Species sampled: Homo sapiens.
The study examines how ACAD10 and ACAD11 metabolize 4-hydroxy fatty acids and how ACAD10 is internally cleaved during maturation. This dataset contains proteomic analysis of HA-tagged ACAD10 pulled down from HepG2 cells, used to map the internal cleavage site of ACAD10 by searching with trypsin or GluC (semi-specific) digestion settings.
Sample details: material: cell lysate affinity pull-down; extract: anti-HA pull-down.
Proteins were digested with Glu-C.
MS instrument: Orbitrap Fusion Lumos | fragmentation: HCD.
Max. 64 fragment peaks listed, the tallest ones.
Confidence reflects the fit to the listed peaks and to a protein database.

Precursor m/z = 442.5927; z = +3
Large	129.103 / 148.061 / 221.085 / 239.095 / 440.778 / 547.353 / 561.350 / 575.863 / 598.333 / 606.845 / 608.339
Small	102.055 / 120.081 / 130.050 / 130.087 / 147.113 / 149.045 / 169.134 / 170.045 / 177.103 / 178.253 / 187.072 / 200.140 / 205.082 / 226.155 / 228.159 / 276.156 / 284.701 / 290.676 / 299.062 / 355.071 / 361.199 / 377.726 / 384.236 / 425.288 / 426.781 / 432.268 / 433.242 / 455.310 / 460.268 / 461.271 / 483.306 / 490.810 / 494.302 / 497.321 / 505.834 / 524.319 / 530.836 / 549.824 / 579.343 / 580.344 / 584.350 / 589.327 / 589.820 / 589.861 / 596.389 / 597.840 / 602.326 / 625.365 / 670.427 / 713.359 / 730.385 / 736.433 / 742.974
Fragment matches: 606.845 -> y10 2+ | 598.333 -> y10-NH3 2+ | 148.061 -> y1 | 561.350 -> b9 2+ | 440.778 -> b7 2+ | 130.050 -> y1-H2O | 730.385 -> y6 | 589.861 -> b10 2+ | 483.306 -> b4 | 205.082 -> y2 | 384.236 -> b3 | 102.055 -> imm. E | 713.359 -> y6-NH3 | 549.824 -> y9 2+ | 497.321 -> b8 2+ | 455.310 -> a4 | 187.072 -> y2-H2O | 602.326 -> y5 | 597.840 -> y10-H2O 2+ | 432.268 -> b7-NH3 2+ | 596.389 -> b5 | 200.140 -> a2
Potential peptides:
#1 LNRVIQRLQGE, 99%
Elemental formula: C56H100N20O17
Theoretical neutral mass: 1324.7575 Da
Mass error: -0.9 ppm
Matched intensity: 40%
Bonds covered: 10 of 10
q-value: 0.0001
Species: Homo sapiens
Measured neutral mass: 1324.756 Da